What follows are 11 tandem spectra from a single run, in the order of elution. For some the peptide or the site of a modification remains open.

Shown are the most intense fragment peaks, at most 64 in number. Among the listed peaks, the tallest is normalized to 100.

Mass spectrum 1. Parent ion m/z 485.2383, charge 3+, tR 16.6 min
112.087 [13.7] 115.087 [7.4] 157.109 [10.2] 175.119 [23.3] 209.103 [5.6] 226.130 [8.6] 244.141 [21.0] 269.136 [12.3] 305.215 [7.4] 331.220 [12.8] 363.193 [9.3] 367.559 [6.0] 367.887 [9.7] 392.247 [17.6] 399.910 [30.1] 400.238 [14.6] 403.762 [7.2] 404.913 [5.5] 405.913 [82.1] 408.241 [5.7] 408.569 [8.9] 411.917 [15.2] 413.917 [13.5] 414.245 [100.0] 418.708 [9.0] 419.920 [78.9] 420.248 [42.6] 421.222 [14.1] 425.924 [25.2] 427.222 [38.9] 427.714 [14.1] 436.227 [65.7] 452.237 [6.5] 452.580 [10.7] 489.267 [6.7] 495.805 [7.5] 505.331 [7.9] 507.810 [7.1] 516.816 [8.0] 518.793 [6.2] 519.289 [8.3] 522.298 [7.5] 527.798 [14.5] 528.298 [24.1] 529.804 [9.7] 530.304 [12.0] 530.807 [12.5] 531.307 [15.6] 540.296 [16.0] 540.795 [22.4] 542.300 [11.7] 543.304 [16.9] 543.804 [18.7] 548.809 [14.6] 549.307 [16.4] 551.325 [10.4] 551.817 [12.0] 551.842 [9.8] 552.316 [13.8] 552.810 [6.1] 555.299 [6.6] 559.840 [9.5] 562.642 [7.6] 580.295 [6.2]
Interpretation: [TMTpro]-SLRQS[Phospho]RS[Phospho]R, 0.90
Elemental formula: C46[13C]7H99N19[15N]2O22P2; Theoretical neutral mass: 1452.6924 Da; Backbone bonds with an ion: 4 of 7; Protein's organism: Homo sapiens; Observed mass: 1452.693 Da
Assignments: 175.119 = y1 | 392.247 = b1 | 505.331 = b2 | 331.220 = b3 2+ | 157.109 = y1-H2O | 244.141 = y2-H3PO4 | 400.238 = y3-H3PO4 | 507.810 = b6-H3PO4 2+ | 452.580 = parent-H3PO4 3+ | 112.087 = immonium R-NH3 | 305.215 = tag ion

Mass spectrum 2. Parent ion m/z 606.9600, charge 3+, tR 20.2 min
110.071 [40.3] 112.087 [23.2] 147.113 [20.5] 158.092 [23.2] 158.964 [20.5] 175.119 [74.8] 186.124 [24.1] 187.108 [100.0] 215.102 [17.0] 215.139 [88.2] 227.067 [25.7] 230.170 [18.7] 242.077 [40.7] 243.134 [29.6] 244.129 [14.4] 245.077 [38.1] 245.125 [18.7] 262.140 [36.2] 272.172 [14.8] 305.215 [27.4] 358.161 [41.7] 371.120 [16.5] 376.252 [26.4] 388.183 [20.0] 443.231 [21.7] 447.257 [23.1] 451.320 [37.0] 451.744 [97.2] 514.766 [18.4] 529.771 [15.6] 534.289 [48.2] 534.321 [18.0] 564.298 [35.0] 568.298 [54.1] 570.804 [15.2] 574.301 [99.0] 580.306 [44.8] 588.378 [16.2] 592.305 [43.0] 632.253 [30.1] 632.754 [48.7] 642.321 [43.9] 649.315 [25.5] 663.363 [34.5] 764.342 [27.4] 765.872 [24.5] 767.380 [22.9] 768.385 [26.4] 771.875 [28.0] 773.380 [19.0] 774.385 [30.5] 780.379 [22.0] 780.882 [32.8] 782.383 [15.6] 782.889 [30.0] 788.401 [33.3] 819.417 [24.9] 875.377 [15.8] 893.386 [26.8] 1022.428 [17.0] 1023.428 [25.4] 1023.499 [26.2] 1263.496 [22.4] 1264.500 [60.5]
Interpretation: [TMTpro]-ASAESS[Phospho]PGRGSSVSR, 0.55; or [TMTpro]-ASAES[Phospho]SPGRGSSVSR, 0.30
These differ only in where the modification sits.
Protein's organism: Homo sapiens; Observed mass: 1817.858 Da
Assignments under the best match: 175.119 = y1 | 592.305 = y6 | 451.744 = y9 2+ | 376.252 = b1 | 534.321 = b3 | 663.363 = b4 | 158.092 = y1-NH3 | 245.125 = y2-NH3 | 788.401 = y8-NH3 | 443.231 = y9-NH3 2+ | 529.771 = y11-H3PO4 2+ | 819.417 = b6-H3PO4 | 574.301 = parent-H3PO4 3+ | 112.087 = immonium R-NH3 | 305.215 = tag ion

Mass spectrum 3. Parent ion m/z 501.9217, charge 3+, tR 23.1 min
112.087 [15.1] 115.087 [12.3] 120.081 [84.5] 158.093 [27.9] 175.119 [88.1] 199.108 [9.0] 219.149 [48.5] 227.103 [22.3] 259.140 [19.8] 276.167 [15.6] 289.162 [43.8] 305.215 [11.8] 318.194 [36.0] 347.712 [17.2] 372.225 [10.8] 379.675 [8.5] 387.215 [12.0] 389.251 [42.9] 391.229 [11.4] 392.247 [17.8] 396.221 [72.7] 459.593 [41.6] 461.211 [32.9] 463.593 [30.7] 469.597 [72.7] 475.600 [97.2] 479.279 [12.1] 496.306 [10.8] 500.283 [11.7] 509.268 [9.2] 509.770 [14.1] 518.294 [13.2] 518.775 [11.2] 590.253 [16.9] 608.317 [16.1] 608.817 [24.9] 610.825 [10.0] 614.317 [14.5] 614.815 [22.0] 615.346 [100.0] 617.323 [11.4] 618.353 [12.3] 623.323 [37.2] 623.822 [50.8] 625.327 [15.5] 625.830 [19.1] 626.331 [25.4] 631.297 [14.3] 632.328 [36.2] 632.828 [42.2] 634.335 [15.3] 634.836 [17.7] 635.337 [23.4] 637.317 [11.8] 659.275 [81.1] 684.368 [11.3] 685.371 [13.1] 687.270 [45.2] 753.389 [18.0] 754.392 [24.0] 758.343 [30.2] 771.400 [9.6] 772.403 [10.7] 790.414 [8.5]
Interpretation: [TMTpro]-SSRSS[Phospho]PELTR, 0.90; or [TMTpro]-SSRS[Phospho]SPELTR, 0.05
These differ only in where the modification sits.
Elemental formula: C52[13C]7H104N17[15N]2O24P; Theoretical neutral mass: 1502.7415 Da; Backbone bonds with an ion: 8 of 9; Protein's organism: Homo sapiens; Observed mass: 1502.743 Da
Assignments under the best match: 175.119 = y1 | 276.167 = y2 | 389.251 = y3 | 518.294 = y4 | 615.346 = y5 | 392.247 = b1 | 479.279 = b2 | 318.194 = b3 2+ | 158.093 = y1-NH3 | 259.140 = y2-NH3 | 372.225 = y3-NH3 | 500.283 = y4-H2O | 684.368 = y6-H3PO4 | 771.400 = y7-H3PO4 | 618.353 = b3-NH3 | 396.221 = b5-H3PO4 2+ | 509.268 = b7-H3PO4 2+ | 112.087 = immonium R-NH3 | 305.215 = tag ion

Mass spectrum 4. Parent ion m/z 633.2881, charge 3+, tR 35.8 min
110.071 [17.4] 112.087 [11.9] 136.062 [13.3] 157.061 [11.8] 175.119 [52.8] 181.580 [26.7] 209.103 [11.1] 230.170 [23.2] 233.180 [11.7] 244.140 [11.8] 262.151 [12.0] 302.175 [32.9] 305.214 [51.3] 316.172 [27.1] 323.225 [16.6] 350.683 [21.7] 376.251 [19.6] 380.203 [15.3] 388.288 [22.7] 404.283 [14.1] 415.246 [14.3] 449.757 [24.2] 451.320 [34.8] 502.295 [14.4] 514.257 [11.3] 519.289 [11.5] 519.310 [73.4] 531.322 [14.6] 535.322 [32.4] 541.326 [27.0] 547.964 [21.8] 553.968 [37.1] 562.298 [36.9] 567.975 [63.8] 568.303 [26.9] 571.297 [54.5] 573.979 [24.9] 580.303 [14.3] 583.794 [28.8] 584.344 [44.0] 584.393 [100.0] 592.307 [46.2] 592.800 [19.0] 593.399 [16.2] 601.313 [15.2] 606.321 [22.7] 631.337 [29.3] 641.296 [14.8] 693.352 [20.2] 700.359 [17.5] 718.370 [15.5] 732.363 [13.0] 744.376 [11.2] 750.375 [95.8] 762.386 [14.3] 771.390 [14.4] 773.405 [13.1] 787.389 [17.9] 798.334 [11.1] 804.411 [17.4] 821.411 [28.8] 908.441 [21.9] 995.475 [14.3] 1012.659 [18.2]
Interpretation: [TMTpro]-AGS[Phospho]ESSSSAGSSGSLSR, 0.98
Elemental formula: C64[13C]7H122N21[15N]2O35P; Theoretical neutral mass: 1896.8387 Da; Backbone bonds with an ion: 10 of 16; Protein's organism: Homo sapiens; Observed mass: 1896.842 Da
Assignments: 175.119 = y1 | 262.151 = y2 | 519.289 = y5 | 606.321 = y6 | 693.352 = y7 | 750.375 = y8 | 821.411 = y9 | 908.441 = y10 | 995.475 = y11 | 376.251 = b1 | 244.140 = y2-H2O | 732.363 = y8-H2O | 502.295 = b3-H3PO4 | 631.337 = b4-H3PO4 | 718.370 = b5-H3PO4 | 798.334 = b5-H2O | 112.087 = immonium R-NH3 | 305.214 = tag ion

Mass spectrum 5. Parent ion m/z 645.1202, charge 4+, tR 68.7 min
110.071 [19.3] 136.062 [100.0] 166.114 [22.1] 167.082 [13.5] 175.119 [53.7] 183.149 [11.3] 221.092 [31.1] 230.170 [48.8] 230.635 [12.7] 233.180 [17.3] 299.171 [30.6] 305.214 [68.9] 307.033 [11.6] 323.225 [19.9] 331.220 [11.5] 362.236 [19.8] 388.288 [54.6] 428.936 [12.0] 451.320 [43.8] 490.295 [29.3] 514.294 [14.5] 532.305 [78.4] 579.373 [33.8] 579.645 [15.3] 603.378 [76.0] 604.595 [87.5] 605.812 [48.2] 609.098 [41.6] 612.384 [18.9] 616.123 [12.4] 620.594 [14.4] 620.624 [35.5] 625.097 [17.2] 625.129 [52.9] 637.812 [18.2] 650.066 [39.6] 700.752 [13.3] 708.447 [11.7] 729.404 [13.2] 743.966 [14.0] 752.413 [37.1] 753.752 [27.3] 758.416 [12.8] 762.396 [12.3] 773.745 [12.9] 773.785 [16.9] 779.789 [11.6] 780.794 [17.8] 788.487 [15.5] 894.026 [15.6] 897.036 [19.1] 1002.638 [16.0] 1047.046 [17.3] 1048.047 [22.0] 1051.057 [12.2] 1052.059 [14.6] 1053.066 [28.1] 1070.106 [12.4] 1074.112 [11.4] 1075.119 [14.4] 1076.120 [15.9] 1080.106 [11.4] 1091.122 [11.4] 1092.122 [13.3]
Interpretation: [TMTpro]-GSTPDS[Phospho]TLK[TMTpro]PLRGQK[TMTpro], 0.35; or [TMTpro]-GST[Phospho]PDSTLK[TMTpro]PLRGQK[TMTpro], 0.25; or [TMTpro]-GSTPDST[Phospho]LK[TMTpro]PLRGQK[TMTpro], 0.20; or [TMTpro]-GS[Phospho]TPDSTLK[TMTpro]PLRGQK[TMTpro], 0.10
These differ only in where the modification sits.
Protein's organism: Homo sapiens; Observed mass: 2576.452 Da
Assignments under the best match: 451.320 = y1 | 579.373 = y2 | 1002.638 = y6 | 362.236 = b1 | 762.396 = b5 | 532.305 = b3-H2O | 620.624 = parent-H3PO4 4+ | 305.214 = tag ion

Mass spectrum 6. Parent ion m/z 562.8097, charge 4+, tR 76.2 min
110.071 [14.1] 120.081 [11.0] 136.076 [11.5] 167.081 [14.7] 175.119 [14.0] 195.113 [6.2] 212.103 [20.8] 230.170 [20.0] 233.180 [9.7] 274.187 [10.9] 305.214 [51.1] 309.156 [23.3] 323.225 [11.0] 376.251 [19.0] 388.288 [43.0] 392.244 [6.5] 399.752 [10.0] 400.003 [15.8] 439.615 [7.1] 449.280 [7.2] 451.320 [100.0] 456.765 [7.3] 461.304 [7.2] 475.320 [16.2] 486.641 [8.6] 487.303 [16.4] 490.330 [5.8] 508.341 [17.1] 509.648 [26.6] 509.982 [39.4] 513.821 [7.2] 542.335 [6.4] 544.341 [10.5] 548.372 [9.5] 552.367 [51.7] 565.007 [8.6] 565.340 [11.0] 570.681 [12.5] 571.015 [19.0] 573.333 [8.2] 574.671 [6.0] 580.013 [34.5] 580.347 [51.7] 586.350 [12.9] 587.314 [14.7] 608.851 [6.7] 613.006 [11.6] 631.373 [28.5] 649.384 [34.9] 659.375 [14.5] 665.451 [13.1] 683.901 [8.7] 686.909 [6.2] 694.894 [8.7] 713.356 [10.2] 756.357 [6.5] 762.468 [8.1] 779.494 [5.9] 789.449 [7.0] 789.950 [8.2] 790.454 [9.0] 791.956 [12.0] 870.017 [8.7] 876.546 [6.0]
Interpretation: [TMTpro]-AVSSLATAK[TMTpro]GS[Phospho]PSEVR, 0.98
Elemental formula: C81[13C]14H165N22[15N]4O33P; Theoretical neutral mass: 2247.2121 Da; Backbone bonds with an ion: 7 of 15; Protein's organism: Homo sapiens; Observed mass: 2247.210 Da
Assignments: 175.119 = y1 | 274.187 = y2 | 587.314 = y5 | 376.251 = b1 | 475.320 = b2 | 649.384 = b4 | 762.468 = b5 | 713.356 = y7-H3PO4 | 573.333 = y8-H3PO4 2+ | 608.851 = y9-H3PO4 2+ | 659.375 = y10-H3PO4 2+ | 694.894 = y11-H3PO4 2+ | 544.341 = b3-H2O | 631.373 = b4-H2O | 305.214 = tag ion

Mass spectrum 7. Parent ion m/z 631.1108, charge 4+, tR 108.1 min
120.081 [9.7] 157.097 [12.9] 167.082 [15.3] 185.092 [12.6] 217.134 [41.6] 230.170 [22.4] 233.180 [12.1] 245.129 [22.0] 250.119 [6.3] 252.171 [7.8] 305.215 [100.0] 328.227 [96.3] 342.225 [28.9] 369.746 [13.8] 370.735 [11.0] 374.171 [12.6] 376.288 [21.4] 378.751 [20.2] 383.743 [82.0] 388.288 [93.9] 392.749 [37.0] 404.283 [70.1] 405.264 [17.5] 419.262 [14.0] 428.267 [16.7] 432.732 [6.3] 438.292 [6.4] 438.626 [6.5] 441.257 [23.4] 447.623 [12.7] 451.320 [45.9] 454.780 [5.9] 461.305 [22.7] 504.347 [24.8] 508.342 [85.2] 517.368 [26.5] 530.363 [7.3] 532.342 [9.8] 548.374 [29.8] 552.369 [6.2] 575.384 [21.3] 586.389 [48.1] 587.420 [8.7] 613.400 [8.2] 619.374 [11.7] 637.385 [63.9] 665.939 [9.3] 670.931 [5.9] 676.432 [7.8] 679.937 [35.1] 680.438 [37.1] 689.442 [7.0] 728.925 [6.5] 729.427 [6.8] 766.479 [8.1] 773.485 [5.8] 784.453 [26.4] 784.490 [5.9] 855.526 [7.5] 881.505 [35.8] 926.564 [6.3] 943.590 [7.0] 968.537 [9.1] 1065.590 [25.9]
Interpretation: [TMTpro]-VLS[Phospho]PTAAK[TMTpro]PSPFEGK[TMTpro], 0.99
Elemental formula: C94[13C]21H189N20[15N]6O33P; Theoretical neutral mass: 2520.4175 Da; Backbone bonds with an ion: 9 of 14; Protein's organism: Homo sapiens; Observed mass: 2520.414 Da
Assignments: 451.320 = y1 | 508.342 = y2 | 637.385 = y3 | 784.453 = y4 | 881.505 = y5 | 441.257 = y5 2+ | 968.537 = y6 | 1065.590 = y7 | 404.283 = b1 | 517.368 = b2 | 728.925 = b8 2+ | 619.374 = y3-H2O | 586.389 = b3-H3PO4 | 784.490 = b5-H3PO4 | 855.526 = b6-H3PO4 | 926.564 = b7-H3PO4 | 679.937 = b8-H3PO4 2+ | 376.288 = a1 | 374.171 = internal PFE | 575.384 = internal AAK[TMTpro] | 676.432 = internal TAAK[TMTpro] | 773.485 = internal PTAAK[TMTpro] | 120.081 = immonium F | 305.215 = tag ion | 680.438 = b8-H3PO4 2+ M+1 | 729.427 = b8 2+ M+1

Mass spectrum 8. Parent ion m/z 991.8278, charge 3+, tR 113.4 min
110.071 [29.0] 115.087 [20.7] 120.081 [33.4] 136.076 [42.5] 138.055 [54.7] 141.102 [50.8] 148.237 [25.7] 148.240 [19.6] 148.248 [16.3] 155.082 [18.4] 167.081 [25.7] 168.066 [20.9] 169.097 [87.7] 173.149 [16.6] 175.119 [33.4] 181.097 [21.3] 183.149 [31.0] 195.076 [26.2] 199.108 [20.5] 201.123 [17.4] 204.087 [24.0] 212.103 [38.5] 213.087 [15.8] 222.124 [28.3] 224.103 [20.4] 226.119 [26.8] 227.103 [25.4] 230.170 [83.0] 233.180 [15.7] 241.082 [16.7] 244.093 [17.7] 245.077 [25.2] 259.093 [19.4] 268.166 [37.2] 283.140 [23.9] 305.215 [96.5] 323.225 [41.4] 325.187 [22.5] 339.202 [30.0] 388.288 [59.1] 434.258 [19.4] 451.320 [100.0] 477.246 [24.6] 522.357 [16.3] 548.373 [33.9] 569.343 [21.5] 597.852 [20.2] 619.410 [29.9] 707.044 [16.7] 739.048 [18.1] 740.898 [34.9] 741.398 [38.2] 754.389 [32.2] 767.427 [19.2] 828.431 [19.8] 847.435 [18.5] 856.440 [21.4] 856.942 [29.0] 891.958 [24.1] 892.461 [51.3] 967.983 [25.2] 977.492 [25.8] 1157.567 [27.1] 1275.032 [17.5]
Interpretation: [TMTpro]-EK[TMTpro]EAAGGNDSSGATS[Phospho]PINPAVALE, 0.75; or [TMTpro]-EK[TMTpro]EAAGGNDSSGAT[Phospho]SPINPAVALE, 0.10
These differ only in where the modification sits.
Protein's organism: Homo sapiens; Observed mass: 2972.462 Da
Assignments under the best match: 434.258 = b1 | 569.343 = b5 2+ | 597.852 = b6 2+ | 740.898 = b9 2+ | 856.440 = b12 2+ | 891.958 = b13 2+ | 847.435 = b12-H2O 2+ | 305.215 = tag ion | 741.398 = b9 2+ M+1 | 856.942 = b12 2+ M+1 | 892.461 = b13 2+ M+1

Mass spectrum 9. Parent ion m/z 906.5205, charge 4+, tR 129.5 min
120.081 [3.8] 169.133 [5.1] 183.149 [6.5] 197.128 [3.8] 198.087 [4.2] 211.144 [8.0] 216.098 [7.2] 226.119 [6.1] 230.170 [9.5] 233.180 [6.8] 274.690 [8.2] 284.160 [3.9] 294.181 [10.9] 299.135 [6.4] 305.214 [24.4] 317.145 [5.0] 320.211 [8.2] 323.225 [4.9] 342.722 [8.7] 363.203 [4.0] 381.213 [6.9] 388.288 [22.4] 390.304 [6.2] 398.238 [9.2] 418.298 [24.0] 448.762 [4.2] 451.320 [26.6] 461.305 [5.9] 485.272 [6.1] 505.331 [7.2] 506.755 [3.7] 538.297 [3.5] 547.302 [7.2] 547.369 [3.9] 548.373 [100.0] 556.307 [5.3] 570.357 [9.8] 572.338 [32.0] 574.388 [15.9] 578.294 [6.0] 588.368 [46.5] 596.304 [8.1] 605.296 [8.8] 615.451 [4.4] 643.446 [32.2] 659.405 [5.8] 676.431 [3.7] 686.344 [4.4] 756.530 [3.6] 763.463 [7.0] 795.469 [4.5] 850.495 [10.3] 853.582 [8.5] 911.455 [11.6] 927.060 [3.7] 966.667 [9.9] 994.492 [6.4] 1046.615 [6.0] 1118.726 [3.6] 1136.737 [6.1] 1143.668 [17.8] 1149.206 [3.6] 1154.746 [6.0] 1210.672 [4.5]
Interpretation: [TMTpro]-IST[Phospho]PQTNTVPIK[TMTpro]PLISTPPVSSQPK[TMTpro], 0.98
Elemental formula: C142[13C]21H276N33[15N]6O49P; Theoretical neutral mass: 3622.0568 Da; Backbone bonds with an ion: 12 of 24; Protein's organism: Homo sapiens; Observed mass: 3622.053 Da
Assignments: 451.320 = y1 | 548.373 = y2 | 274.690 = y2 2+ | 676.431 = y3 | 763.463 = y4 | 850.495 = y5 | 1046.615 = y7 | 1143.668 = y8 | 572.338 = y8 2+ | 1149.206 = y16 2+ | 418.298 = b1 | 505.331 = b2 | 686.344 = b3 | 911.455 = b5 | 659.405 = y3-NH3 | 588.368 = b3-H3PO4 | 994.492 = b6-H2O | 390.304 = a1 | 169.133 = internal VP-CO | 183.149 = internal PI-CO | 197.128 = internal VP | 198.087 = internal TN-H2O | 211.144 = internal PI | 216.098 = internal TN | 226.119 = internal PQ | 284.160 = internal PVS | 294.181 = internal PPV | 299.135 = internal TNT-H2O | 317.145 = internal TNT | 381.213 = internal PPVS | 596.304 = internal PPVSSQ | 643.446 = internal PIK[TMTpro] | 756.530 = internal IK[TMTpro]PL | 853.582 = internal PIK[TMTpro]PL | 966.667 = internal PIK[TMTpro]PLI | 305.214 = tag ion

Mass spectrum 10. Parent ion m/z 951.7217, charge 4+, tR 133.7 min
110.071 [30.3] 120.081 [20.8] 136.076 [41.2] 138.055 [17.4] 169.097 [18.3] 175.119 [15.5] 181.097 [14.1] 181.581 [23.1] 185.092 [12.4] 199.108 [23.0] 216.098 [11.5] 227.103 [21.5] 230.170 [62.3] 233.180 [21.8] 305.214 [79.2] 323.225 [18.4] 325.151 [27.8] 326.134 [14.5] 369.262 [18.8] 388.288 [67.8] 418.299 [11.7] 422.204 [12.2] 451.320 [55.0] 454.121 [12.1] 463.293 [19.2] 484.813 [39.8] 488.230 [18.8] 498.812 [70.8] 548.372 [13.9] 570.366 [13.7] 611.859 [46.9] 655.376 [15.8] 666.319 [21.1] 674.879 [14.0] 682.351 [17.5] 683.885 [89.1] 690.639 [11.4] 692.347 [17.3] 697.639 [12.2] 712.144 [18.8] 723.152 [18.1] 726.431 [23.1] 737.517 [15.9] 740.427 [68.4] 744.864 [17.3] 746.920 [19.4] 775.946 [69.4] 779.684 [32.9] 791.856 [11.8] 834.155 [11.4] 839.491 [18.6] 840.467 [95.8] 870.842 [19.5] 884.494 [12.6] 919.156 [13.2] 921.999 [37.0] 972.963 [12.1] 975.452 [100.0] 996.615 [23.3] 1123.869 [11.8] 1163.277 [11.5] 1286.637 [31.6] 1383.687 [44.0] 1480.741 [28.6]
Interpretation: [TMTpro]-K[TMTpro]MGAPESGLAEYLFDK[TMTpro]HTLGDS[Phospho]DNES, 0.55; or [TMTpro]-K[TMTpro]MGAPESGLAEYLFDK[TMTpro]HT[Phospho]LGDSDNES, 0.25; or [TMTpro]-K[TMTpro]MGAPESGLAEY[Phospho]LFDK[TMTpro]HTLGDSDNES, 0.05
These differ only in where the modification sits.
Protein's organism: Homo sapiens; Observed mass: 3802.858 Da
Assignments under the best match: 737.517 = b1 | 369.262 = b1 2+ | 463.293 = b3 2+ | 996.615 = b4 | 498.812 = b4 2+ | 611.859 = b6 2+ | 655.376 = b7 2+ | 683.885 = b8 2+ | 740.427 = b9 2+ | 775.946 = b10 2+ | 840.467 = b11 2+ | 921.999 = b12 2+ | 744.864 = y11-H3PO4 2+ | 674.879 = b8-H2O 2+ | 110.071 = immonium H | 120.081 = immonium F | 136.076 = immonium Y | 305.214 = tag ion

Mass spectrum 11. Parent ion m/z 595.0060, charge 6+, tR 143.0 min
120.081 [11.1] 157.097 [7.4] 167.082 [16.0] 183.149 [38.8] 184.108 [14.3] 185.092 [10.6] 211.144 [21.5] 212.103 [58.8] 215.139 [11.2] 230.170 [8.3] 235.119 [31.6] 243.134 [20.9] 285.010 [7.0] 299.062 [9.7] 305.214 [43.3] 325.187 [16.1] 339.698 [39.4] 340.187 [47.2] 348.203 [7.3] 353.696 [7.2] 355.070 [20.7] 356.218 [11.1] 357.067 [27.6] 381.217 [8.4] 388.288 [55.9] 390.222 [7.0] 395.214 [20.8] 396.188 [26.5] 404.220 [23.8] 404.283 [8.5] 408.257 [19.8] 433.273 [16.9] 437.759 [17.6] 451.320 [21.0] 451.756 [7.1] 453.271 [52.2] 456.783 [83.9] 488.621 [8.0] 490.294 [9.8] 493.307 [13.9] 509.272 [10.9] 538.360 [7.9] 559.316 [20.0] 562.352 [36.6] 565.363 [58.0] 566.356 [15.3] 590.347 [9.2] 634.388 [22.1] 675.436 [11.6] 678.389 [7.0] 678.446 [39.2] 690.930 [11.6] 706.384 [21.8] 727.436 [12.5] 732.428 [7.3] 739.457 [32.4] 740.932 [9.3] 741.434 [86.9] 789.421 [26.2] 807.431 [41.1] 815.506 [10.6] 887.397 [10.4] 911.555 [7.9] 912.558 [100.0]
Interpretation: [TMTpro]-QGS[Phospho]FTIEK[TMTpro]PSPNIPIELIPHINK[TMTpro], 0.99
Elemental formula: C142[13C]21H266N33[15N]6O46P; Theoretical neutral mass: 3563.9938 Da; Backbone bonds with an ion: 10 of 22; Protein's organism: Homo sapiens; Observed mass: 3563.992 Da
Assignments: 451.320 = y1 | 565.363 = y2 | 678.446 = y3 | 815.506 = y4 | 408.257 = y4 2+ | 912.558 = y5 | 456.783 = y5 2+ | 634.388 = y8 2+ | 690.930 = y9 2+ | 739.457 = y10 2+ | 493.307 = y10 3+ | 433.273 = b1 | 490.294 = b2 | 559.316 = b3-H3PO4 | 706.384 = b4-H3PO4 | 807.431 = b5-H3PO4 | 887.397 = b5-H2O | 741.434 = b8-H3PO4 2+ | 157.097 = internal PS-CO | 167.082 = internal PS-H2O | 183.149 = internal IP-CO | 184.108 = internal PN-CO | 185.092 = internal PS | 211.144 = internal IP | 212.103 = internal PN | 215.139 = internal TI | 235.119 = internal PH | 243.134 = internal IE | 325.187 = internal PNI | 340.187 = internal PIE | 348.203 = internal IPH | 356.218 = internal IEL | 396.188 = internal PSPN | 453.271 = internal IPIE | 509.272 = internal PSPNI | 562.352 = internal EK[TMTpro] | 566.356 = internal PIELI | 675.436 = internal IEK[TMTpro] | 120.081 = immonium F | 305.214 = tag ion

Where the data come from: Sample from Homo sapiens. Organoids were sonicated and digested with trypsin on S-Traps, then labelled in five TMTpro 16-plexes with a pooled reference channel. Peptides were split for high-pH reverse-phase fractionation (8 fractions) and Fe-NTA phosphopeptide enrichment (5 fractions), then analysed on an Orbitrap Fusion Lumos. Experimental condition: material: cortical organoids. Proteolysis: trypsin. Precursors were fragmented using HCD; instrument: Orbitrap Fusion Lumos.